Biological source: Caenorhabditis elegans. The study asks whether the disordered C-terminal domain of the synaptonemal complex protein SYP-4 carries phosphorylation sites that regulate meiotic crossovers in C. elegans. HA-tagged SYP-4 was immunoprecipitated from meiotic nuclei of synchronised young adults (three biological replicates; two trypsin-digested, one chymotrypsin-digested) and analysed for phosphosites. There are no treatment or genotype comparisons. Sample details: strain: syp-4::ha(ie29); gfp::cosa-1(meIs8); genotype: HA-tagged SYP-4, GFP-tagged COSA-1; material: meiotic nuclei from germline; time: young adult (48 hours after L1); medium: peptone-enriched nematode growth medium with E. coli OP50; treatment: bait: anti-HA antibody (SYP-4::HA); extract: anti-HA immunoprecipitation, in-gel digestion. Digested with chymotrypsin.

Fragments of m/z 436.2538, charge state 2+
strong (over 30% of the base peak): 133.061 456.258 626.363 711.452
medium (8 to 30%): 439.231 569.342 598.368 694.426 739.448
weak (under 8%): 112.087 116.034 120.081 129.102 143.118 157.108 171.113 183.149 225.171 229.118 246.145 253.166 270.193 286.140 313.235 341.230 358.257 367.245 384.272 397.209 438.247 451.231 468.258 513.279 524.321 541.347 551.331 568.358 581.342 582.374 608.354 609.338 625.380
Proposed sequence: RLADIGLN
Confidence: confident
Other possibilities: none close
Mods: none | Formula: C37H66N12O12 | Precursor error: +0.8 ppm | Cleavages seen: 6 of 7 | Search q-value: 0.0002 | Protein match: Probable 3-hydroxyacyl-CoA dehydrogenase B0272.3 (B0272.3, P41938) | Precursor neutral mass: 870.493 Da | Order not fixed by the main ion series: R1-L2
Labelled peaks: 626.363 b6 | 711.452 a7 | 456.258 b4 | 133.061 y1 | 739.448 b7 | 598.368 a6 | 439.231 b4-NH3 | 569.342 b5 | 609.338 b6-NH3 | 143.118 internal IG-CO | 229.118 y2-NH3 | 438.247 b4-H2O | 246.145 y2 | 171.113 internal IG | 341.230 b3 | 116.034 y1-NH3 | 253.166 b2-NH3 | 608.354 b6-H2O | 286.140 y3-NH3 | 551.331 b5-H2O | 112.087 imm R-NH3 | 270.193 b2 | 541.347 a5 | 313.235 a3